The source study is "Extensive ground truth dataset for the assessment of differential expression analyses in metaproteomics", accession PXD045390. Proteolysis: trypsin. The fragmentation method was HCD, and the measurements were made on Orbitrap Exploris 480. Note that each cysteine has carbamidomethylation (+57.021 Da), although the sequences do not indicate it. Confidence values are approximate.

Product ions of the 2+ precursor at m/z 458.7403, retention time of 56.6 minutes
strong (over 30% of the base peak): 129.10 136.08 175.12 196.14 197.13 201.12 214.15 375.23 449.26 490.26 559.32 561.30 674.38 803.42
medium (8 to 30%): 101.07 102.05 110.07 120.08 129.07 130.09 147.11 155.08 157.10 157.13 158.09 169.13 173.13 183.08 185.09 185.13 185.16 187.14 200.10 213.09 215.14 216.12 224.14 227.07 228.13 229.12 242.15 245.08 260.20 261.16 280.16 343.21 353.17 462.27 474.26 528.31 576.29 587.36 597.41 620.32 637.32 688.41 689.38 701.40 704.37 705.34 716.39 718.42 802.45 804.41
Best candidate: EDIPSSLR
Match confidence: 95%
Modifications: none | Molecular formula: C38H65N11O15 | Theoretical neutral mass: 915.4662 Da | Share of listed intensity explained: 19% | Backbone bonds with an ion: 5 of 7 | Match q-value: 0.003 | Measured neutral mass: 915.466 Da | Order not shown by the fragments: E1-D2, S6-L7
Peak annotations: {"175.12": "y1", "375.23": "y3", "462.27": "y4", "559.32": "y5", "280.16": "y5^2+", "245.08": "b2", "158.09": "y1-17", "227.07": "b2-18", "102.05": "a1"}